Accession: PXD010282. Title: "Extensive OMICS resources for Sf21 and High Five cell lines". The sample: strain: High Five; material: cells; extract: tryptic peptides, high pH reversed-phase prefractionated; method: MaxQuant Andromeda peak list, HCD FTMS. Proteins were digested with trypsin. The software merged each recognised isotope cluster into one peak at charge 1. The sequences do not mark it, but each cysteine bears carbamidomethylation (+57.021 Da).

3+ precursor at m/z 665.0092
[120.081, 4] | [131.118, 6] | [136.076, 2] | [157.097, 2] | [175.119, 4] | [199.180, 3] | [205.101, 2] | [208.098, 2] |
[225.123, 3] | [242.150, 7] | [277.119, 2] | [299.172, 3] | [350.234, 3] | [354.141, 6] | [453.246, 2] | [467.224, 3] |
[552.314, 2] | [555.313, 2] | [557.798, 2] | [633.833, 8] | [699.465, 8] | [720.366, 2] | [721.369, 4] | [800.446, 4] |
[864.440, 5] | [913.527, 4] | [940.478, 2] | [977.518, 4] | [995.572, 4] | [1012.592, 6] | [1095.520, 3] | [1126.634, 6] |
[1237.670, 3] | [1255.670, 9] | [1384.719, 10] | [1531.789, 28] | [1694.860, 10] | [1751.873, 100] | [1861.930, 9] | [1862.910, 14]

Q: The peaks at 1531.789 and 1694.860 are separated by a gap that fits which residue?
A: Gap: 163.071 | Match: tyrosine (Y) | Residue mass: 163.063

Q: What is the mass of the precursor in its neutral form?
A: The value is 1992.006 Da, the product of (m/z − 1.00728) and 3.

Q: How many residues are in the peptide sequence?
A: The peptide is 17 residues long.

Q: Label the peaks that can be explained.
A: 175.12 (y1) | 699.47 (y6) | 350.23 (y6(2+)) | 1012.59 (y9) | 1126.63 (y10) | 1255.67 (y11) | 1384.72 (y12) | 1531.79 (y13) | 1694.86 (y14) | 1751.87 (y15) | 940.48 (y16(2+)) | 242.15 (b2) | 299.17 (b3) | 995.57 (y9-NH3) | 555.31 (y10-NH3(2+)) | 1237.67 (y11-H2O) | 1861.93 (y16-H2O) | 1862.91 (y16-NH3) | 225.12 (b2-NH3) | 277.12 (internal-FE) | 120.08 (imm F) | 136.08 (imm Y)

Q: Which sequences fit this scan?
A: LQGYFEENPTDLAALRR
Confidence in the match: 99%

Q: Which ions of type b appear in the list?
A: b2 and b3.